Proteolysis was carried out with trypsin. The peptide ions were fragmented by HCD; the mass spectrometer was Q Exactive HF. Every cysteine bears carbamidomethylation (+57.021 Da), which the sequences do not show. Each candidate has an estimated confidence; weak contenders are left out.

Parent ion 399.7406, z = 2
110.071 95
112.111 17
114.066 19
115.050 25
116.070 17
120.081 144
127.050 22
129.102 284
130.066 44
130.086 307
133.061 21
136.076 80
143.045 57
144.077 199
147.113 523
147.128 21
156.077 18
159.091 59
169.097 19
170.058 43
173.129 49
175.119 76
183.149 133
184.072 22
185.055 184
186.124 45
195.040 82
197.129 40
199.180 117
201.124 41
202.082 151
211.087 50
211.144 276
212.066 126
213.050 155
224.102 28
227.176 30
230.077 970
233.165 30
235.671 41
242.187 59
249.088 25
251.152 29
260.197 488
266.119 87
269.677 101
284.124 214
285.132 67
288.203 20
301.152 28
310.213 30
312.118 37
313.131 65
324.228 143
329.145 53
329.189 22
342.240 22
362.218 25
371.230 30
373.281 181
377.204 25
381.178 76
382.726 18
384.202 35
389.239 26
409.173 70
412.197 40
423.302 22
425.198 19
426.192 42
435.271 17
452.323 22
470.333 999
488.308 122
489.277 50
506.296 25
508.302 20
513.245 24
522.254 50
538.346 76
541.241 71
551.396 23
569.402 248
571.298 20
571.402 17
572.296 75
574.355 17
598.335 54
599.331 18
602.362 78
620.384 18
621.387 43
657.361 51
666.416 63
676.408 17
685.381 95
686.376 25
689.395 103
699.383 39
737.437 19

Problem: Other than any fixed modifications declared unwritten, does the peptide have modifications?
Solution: None.

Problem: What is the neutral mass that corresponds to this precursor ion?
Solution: The expression (m/z − 1.00728) × 2 evaluates to 797.467 Da.

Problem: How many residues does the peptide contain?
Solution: 7 residues long.

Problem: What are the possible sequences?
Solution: DNVPLLK
Conf.: confident, 99%
Lower-ranked matches: -

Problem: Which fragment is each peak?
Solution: y1 +K at 147.113; y2 +L at 260.197; y3 +L at 373.281; y4 +P at 470.333; y4++ at 235.671; y5 +V at 569.402; b2 +DN at 230.077; b3 +V at 329.145; y1-H2O at 129.102; y1-NH3 at 130.086; y2-H2O at 242.187; y4-H2O at 452.323; y6-NH3 at 666.416; b2-H2O at 212.066; b2-NH3 at 213.050; b3-NH3 at 312.118; b4-NH3 at 409.173; b5-NH3 at 522.254; a2 at 202.082; a3 at 301.152; internal PL-CO at 183.149; internal VP at 197.129; internal LL-CO at 199.180; internal PL at 211.144; internal LL at 227.176; internal VPL at 310.213; internal PLL at 324.228

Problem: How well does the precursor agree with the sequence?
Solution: Calculation gives m/z 399.7396, hence an error of +2.4 ppm.

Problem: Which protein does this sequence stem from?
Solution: Perilipin (plin3, A0A2U9C4X3), residues 51 to 57; number of other genes with the same peptide: 1.

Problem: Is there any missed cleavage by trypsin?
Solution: Missed sites: 0.